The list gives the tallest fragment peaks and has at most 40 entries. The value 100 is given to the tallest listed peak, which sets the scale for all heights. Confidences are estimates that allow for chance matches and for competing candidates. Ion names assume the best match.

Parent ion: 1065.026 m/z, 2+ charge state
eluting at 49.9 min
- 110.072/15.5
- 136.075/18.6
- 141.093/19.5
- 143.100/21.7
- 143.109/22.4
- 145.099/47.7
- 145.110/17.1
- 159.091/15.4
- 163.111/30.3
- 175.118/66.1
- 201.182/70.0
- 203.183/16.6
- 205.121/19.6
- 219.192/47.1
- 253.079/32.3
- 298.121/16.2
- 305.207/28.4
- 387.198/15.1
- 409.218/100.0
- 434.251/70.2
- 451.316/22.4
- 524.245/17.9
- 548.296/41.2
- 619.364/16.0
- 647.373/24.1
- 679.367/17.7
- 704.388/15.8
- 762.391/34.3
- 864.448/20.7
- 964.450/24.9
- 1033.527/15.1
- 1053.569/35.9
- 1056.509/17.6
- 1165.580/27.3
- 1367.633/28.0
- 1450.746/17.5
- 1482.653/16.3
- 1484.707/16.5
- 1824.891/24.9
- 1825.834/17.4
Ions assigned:
  175.118 y1
  409.218 y3
  524.245 y4
  864.448 y7
  1165.580 y10
  1367.633 y12
  1482.653 y13
  434.251 b1
  548.296 b2
  762.391 b4
  964.450 b6
  619.364 a3
  1056.509 precursor-NH3 2+
Likeliest peptide: (+304.21)-ENVDSDTAEQVIDSFR
Confidence in the match: probable
Lower-ranked matches: none close
Chemical formula: C82[13C]7H141N24[15N]O35 | Share of listed intensity explained: 42% | Bond coverage: 9 of 15 | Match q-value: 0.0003 | Source protein: Alpha-actinin, sarcomeric (C7M84_009022, A0A3R7SS49) | Residues: 134-149 | Species: Penaeus vannamei | Order taken from the database: S5-D6, T7-E9, Q10-I12, S14-F15

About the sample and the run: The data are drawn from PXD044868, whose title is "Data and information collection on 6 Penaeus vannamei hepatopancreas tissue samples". The origin of the sample is Penaeus vannamei. Conditions of this sample: material: hepatopancreas; treatment: white spot syndrome virus infection; time: 12 h post infection. Digestion enzyme: trypsin. For these measurements the instrument was Q Exactive HF.